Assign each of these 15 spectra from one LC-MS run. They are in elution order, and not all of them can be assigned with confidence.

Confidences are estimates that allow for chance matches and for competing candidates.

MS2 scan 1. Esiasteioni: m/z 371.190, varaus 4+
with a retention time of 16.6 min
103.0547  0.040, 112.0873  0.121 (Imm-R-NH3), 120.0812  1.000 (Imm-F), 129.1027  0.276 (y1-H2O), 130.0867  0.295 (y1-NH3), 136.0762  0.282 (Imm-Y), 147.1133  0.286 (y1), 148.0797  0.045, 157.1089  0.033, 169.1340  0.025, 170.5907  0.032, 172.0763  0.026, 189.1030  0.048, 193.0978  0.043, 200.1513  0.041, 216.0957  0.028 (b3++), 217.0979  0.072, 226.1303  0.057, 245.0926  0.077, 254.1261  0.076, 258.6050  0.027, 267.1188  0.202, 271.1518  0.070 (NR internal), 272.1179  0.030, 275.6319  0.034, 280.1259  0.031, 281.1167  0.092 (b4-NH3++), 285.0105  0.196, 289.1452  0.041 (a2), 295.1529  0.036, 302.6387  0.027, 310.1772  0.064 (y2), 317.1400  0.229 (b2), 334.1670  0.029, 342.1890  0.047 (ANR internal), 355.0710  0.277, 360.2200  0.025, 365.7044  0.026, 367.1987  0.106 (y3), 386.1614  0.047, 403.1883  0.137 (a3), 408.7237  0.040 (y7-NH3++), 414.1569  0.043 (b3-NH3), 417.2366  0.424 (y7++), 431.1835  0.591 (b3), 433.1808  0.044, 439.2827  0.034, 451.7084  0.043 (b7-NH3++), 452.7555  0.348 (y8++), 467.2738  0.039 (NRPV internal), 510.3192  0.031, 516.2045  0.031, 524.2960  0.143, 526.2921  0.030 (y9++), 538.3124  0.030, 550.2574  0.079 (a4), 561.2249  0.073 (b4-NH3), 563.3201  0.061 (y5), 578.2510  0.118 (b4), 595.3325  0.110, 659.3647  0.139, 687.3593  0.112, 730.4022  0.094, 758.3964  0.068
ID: RC(cam)NFANRPVGYK
Assignment confidence: 99%
Modifications: carbamidomethylation on C2

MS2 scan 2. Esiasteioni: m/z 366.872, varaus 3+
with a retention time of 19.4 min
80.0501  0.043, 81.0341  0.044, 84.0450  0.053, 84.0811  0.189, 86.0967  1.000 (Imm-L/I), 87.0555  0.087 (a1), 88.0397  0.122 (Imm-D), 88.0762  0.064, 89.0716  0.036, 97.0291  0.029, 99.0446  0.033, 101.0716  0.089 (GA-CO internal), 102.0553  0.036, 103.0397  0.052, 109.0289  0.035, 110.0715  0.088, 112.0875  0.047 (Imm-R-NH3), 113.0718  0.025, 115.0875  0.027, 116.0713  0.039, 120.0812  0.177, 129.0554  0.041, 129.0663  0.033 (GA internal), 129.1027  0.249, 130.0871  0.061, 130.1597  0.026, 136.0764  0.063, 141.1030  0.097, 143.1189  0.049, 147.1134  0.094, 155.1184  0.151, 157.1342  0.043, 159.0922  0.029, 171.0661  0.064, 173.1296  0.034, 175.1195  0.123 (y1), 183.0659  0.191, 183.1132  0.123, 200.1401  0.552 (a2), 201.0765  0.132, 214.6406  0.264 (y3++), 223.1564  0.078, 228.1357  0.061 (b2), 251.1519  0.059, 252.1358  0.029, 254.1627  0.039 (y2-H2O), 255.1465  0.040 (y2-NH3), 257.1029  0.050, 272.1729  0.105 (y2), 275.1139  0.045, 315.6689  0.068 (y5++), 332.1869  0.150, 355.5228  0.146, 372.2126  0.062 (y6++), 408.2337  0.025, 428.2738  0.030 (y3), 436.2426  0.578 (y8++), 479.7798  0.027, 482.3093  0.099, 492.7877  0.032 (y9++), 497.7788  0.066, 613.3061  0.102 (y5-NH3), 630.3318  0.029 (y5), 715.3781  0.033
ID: NIGALSDRPR
Assignment confidence: 99%
Modifications: none

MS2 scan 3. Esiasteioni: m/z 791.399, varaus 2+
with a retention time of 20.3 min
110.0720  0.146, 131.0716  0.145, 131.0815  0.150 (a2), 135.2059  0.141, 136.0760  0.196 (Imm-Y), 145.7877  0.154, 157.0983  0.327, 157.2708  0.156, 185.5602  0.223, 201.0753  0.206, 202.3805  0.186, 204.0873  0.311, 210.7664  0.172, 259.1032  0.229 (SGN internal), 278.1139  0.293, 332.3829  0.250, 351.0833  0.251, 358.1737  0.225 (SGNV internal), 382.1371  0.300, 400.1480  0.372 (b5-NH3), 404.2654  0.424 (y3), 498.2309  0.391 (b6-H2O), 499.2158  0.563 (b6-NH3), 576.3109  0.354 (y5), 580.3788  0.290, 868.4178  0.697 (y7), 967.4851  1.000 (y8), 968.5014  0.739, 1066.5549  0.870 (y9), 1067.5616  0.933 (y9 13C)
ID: SASGNVVVYEGDRTK
Assignment confidence: 90%
Modifications: none

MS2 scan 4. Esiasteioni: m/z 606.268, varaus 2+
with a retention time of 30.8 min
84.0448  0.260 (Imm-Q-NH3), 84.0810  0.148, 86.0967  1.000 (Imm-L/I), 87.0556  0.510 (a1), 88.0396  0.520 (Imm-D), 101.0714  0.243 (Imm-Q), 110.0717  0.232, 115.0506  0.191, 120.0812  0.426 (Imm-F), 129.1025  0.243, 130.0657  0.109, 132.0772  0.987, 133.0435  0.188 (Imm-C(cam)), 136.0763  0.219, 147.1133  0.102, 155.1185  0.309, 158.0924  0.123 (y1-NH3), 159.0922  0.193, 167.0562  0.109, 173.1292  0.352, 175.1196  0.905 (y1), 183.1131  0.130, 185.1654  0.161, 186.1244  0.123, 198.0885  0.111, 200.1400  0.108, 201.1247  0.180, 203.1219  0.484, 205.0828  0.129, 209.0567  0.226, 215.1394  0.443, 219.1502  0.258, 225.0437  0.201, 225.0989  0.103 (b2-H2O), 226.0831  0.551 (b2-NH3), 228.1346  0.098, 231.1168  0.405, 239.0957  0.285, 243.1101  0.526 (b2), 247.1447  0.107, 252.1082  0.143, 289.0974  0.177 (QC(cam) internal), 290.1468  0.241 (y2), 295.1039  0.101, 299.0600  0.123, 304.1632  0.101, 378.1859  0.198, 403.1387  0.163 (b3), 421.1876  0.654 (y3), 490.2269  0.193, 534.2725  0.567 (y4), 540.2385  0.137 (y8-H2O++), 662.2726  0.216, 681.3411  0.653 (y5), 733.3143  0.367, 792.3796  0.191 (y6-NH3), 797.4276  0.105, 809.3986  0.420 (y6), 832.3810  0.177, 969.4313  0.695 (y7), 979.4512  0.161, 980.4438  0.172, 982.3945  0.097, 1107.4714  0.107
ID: NQC(cam)QFIMDR
Assignment confidence: 99%
Modifications: carbamidomethylation on C3
Apparently also in the isolation window: VMFVAGDGEER, charge 2, m/z 605.28; its peaks: b2 231.1168, y2 304.1632, b3 378.1859, y4 490.2269, y6 662.2726, y7 733.3143, y8 832.3810, y9 979.4512

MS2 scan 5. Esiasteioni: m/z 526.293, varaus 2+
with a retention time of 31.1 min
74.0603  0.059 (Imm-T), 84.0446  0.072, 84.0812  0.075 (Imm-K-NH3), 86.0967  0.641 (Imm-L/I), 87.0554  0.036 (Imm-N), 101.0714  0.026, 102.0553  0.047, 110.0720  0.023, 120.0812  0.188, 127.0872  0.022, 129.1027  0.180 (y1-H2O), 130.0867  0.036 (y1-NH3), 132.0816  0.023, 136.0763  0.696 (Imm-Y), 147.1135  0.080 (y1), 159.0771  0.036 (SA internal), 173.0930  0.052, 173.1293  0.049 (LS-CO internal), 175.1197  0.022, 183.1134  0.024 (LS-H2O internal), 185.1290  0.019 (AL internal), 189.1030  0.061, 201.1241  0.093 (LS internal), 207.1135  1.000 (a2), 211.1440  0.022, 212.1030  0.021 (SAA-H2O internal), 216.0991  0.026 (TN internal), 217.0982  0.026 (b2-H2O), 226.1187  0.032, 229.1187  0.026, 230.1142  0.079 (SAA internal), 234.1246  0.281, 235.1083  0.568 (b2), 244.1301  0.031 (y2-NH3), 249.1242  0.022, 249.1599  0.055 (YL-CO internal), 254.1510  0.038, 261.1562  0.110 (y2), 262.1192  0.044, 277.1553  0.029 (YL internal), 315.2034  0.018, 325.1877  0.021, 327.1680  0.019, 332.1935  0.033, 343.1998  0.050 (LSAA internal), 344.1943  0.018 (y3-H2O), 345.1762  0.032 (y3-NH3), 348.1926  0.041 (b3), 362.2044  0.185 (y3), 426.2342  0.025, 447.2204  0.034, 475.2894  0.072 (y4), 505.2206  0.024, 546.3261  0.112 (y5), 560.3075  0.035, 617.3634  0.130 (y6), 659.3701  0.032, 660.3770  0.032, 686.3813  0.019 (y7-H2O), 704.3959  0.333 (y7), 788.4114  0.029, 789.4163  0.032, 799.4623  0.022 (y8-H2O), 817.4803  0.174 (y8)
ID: AYLSAALTNK
Assignment confidence: 99%
Modifications: none

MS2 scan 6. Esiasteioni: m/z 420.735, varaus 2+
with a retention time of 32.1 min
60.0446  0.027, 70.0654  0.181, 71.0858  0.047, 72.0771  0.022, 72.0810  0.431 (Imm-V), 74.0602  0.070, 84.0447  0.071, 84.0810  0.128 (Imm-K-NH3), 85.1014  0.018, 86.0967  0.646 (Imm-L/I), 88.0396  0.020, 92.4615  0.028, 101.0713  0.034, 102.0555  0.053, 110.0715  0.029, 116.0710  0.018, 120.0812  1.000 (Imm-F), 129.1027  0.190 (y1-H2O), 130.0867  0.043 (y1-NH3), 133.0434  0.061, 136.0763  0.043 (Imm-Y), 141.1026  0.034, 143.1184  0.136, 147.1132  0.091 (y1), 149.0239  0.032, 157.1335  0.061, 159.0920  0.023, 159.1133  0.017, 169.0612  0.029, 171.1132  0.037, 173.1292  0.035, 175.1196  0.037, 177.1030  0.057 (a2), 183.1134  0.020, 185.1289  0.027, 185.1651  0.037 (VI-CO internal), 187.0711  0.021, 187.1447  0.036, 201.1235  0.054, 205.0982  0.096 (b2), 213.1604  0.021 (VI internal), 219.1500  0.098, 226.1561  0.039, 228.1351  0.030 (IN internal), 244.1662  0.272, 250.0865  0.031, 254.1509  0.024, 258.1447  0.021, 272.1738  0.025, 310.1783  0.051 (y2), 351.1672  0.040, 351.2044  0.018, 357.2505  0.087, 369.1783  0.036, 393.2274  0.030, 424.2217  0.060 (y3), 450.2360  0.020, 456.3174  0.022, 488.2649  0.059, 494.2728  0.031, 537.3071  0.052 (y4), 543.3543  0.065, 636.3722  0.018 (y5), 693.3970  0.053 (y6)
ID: FGVINYK
Assignment confidence: 99%
Modifications: none

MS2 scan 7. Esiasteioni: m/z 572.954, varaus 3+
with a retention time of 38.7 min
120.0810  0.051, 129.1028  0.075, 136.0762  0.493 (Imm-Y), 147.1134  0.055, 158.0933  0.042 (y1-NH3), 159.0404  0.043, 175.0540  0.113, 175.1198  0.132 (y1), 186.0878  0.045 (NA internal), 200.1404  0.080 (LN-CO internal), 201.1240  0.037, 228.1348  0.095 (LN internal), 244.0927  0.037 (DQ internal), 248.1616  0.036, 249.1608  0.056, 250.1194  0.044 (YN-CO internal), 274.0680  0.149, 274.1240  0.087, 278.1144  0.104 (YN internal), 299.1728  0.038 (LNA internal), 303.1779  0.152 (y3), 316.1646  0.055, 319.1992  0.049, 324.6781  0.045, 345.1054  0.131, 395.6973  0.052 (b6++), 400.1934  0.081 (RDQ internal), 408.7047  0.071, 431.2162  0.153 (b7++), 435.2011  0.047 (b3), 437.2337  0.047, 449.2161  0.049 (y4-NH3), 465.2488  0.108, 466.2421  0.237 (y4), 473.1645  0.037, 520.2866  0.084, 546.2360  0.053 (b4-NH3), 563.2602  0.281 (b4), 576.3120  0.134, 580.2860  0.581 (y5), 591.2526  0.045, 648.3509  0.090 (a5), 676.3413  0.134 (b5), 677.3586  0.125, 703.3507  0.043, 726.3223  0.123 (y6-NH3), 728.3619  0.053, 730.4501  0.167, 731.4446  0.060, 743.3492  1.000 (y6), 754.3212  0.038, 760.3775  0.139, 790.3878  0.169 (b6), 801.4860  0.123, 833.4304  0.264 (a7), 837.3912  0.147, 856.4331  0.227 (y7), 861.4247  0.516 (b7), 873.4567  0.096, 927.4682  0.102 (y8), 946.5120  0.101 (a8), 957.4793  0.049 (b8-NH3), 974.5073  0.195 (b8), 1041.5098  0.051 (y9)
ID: YRDQLNALYNYGAR
Assignment confidence: 99%
Modifications: none

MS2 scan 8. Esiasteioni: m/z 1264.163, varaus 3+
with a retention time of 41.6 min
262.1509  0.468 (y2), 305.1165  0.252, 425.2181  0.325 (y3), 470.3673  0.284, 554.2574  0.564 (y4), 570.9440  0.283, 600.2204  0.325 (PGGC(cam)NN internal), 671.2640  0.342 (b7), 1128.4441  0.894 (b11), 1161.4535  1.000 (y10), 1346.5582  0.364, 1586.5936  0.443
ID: APGGC(cam)NNPC(cam)TVFQTNQYC(cam)C(cam)TNGQGSC(cam)SDTEYSR
Assignment confidence: 60%

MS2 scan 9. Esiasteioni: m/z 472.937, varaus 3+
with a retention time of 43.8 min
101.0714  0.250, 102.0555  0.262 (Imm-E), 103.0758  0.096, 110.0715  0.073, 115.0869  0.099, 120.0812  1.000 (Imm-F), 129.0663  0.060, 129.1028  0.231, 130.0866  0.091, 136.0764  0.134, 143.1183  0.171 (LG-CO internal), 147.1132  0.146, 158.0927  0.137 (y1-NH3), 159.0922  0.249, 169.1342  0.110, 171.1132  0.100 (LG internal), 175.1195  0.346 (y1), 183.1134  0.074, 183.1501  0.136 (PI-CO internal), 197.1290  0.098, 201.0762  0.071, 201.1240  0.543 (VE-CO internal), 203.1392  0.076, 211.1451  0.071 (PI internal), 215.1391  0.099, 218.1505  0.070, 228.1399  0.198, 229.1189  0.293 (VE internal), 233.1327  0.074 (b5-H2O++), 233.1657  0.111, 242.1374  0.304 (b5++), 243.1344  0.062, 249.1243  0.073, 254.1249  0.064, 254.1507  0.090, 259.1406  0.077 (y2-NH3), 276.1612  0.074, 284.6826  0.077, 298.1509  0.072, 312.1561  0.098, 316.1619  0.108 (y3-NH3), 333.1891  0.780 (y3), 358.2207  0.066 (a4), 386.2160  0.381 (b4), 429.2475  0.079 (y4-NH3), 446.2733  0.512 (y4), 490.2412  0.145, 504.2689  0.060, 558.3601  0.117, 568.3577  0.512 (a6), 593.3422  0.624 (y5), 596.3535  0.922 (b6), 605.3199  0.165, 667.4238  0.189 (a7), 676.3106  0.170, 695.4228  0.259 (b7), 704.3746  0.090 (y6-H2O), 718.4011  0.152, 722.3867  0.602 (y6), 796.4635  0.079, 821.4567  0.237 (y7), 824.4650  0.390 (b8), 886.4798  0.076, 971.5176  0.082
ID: ARGTPIVEFLGTR
Assignment confidence: 99%
Modifications: none

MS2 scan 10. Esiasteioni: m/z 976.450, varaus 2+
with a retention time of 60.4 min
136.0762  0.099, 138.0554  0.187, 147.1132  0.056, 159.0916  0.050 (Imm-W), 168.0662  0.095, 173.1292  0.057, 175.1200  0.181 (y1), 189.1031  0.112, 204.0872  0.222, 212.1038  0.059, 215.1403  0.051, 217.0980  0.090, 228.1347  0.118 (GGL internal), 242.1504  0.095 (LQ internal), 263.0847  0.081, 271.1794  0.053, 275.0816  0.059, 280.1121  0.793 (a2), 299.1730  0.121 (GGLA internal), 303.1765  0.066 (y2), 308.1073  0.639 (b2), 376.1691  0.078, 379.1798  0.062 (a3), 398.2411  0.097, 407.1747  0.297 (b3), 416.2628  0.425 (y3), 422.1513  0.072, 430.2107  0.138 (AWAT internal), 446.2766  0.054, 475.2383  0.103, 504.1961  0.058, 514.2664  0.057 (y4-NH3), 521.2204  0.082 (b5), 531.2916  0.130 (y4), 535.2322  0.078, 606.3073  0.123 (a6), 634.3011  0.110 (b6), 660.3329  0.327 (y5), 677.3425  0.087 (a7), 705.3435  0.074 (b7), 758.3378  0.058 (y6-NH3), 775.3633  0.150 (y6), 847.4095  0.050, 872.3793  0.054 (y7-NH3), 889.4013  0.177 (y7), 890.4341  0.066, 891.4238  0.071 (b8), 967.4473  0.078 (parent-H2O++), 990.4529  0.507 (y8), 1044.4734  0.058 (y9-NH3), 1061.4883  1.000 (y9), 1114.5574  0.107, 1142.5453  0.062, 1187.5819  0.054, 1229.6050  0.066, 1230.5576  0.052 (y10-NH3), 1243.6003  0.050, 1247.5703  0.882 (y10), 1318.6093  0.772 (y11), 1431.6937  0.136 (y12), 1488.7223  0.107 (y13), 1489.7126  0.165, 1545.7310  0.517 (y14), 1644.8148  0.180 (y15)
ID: C(cam)FVGGLAWATNDEDLQR
Assignment confidence: 99%
Modifications: carbamidomethylation on C1

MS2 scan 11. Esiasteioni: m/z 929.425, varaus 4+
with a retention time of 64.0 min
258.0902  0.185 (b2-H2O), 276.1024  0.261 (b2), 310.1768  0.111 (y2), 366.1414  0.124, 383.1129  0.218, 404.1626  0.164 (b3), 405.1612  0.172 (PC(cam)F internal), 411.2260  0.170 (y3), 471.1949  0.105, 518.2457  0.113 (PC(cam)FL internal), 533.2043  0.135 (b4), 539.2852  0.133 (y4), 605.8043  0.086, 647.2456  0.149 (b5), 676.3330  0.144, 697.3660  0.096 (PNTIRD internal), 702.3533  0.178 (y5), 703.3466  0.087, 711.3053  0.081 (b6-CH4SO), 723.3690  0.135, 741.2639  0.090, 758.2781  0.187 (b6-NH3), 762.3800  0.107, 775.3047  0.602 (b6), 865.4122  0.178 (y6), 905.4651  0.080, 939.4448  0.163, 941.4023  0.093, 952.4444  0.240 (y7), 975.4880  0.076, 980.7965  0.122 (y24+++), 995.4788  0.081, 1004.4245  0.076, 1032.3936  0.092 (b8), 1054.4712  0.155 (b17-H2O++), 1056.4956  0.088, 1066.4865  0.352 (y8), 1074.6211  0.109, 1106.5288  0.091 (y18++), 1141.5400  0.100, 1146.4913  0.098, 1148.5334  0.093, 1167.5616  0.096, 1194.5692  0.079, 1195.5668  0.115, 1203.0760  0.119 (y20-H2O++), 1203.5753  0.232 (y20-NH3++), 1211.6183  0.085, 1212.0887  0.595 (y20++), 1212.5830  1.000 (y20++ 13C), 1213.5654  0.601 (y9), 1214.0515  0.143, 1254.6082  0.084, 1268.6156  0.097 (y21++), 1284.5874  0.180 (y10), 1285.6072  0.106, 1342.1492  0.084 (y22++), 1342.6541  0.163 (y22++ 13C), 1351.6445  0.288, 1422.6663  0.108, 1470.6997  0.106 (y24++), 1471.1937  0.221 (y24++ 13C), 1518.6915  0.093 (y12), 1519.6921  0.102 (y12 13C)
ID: M(ox)QQENQPC(cam)FLPNTIRDHASFAFNSYYQTYK
Assignment confidence: 99%
Modifications: oxidation on M1 and carbamidomethylation on C8

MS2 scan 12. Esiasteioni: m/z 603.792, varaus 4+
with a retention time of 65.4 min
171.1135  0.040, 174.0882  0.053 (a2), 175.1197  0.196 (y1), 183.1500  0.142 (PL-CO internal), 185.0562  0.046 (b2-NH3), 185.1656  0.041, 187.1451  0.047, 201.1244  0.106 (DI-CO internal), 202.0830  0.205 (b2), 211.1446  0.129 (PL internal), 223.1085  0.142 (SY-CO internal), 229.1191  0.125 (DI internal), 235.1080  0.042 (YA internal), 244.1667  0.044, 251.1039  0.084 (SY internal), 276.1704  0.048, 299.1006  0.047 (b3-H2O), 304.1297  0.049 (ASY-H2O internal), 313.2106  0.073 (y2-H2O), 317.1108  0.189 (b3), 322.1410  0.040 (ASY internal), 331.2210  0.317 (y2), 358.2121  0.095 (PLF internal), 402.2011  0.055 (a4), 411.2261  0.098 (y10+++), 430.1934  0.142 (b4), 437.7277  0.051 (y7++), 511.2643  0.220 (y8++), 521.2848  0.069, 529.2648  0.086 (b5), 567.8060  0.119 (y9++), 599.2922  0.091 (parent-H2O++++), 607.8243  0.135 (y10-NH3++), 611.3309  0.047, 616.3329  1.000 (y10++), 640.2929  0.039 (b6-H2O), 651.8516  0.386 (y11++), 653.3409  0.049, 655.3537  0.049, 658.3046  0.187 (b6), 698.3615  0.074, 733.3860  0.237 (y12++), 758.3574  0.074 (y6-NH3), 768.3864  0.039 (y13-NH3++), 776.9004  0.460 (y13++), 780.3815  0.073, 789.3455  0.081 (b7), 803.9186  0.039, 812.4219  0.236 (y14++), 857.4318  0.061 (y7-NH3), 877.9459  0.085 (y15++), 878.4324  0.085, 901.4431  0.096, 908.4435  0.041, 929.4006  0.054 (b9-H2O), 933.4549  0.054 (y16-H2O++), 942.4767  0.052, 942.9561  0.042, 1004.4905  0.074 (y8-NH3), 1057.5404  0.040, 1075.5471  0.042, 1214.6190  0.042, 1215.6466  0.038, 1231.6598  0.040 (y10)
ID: NSDIVEMASYAPLFVNTNDRR
Assignment confidence: 90%
Modifications: none

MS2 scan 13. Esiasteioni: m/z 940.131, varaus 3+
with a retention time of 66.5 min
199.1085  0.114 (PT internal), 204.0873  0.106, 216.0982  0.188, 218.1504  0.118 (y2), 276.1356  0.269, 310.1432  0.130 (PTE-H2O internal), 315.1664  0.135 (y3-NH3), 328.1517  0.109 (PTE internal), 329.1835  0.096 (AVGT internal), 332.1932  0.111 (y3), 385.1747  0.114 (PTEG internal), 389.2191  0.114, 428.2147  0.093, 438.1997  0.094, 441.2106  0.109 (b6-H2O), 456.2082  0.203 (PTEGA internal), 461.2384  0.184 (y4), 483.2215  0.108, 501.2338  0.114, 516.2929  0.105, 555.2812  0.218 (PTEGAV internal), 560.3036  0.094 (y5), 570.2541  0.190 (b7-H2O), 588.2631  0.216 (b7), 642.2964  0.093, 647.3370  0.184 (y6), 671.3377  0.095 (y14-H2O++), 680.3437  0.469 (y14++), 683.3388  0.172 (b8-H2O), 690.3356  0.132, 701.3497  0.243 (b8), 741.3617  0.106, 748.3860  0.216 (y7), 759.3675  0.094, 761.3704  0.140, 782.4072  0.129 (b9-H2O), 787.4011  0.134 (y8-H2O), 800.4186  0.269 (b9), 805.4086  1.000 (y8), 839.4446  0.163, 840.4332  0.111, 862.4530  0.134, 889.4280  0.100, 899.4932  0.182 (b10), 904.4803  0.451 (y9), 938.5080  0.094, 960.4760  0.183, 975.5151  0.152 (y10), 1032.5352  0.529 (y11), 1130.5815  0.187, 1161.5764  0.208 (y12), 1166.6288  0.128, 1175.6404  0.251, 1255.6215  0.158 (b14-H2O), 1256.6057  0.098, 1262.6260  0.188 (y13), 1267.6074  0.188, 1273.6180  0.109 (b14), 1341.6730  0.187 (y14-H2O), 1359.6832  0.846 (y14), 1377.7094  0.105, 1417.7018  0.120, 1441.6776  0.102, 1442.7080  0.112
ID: SGGGSLEIVVSETGWPTEGAVGTSVENAK
Assignment confidence: 99%
Modifications: none

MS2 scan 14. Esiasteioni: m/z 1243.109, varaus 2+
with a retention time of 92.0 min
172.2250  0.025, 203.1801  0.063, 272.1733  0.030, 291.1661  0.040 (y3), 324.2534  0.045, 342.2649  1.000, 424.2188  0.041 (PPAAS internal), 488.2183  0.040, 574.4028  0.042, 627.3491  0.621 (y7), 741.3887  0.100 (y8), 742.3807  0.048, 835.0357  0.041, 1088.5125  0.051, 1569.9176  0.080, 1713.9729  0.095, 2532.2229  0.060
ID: LADAMVTWIEAWDELNPPAASGK
Assignment confidence: 60%

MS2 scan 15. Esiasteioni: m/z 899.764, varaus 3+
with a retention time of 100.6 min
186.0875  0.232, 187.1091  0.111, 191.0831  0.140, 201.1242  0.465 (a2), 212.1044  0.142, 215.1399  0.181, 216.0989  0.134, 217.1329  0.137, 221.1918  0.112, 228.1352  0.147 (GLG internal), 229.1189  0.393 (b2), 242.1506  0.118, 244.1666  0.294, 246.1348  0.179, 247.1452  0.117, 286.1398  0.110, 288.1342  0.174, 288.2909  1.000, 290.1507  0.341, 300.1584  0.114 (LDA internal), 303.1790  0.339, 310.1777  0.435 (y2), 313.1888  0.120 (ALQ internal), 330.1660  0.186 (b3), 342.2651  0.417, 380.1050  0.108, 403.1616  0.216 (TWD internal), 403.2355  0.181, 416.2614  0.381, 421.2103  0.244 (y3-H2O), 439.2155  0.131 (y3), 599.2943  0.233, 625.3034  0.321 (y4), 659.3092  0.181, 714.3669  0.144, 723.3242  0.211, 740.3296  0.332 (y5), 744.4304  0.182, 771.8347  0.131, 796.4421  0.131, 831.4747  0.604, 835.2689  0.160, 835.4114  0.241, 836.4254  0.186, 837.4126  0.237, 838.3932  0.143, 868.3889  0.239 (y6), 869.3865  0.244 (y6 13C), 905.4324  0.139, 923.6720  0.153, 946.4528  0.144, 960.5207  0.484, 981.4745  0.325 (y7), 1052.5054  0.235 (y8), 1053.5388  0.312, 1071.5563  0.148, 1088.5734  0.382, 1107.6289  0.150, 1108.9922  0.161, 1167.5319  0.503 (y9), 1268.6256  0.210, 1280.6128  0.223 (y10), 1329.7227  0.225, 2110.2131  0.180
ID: DLTWDVSGLGPFELDALQDWEYK
Assignment confidence: 99%
Modifications: none

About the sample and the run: The study sought Arabidopsis apoplastic proteases that cleave bacterial flagellin at the C-terminus of the flg22 epitope. Proteins secreted into submerged culture medium were separated by native two-dimensional electrophoresis, active gel pieces were found with a fluorescence-quenching substrate and identified by in-gel digestion proteomics. Flagellin digests made with medium from wild-type and subtilase mutant plants were compared, and the leaf apoplast proteome was compared with the submerged culture medium proteome. Sample details: organism: Arabidopsis thaliana; strain: Columbia; material: submerged culture medium; genotype: wild type; medium: B5 liquid medium with 1% sucrose; extract: Lys-C/trypsin digest. The proteins were cleaved with trypsin. MS2 spectra: HCD, acquired on Q Exactive.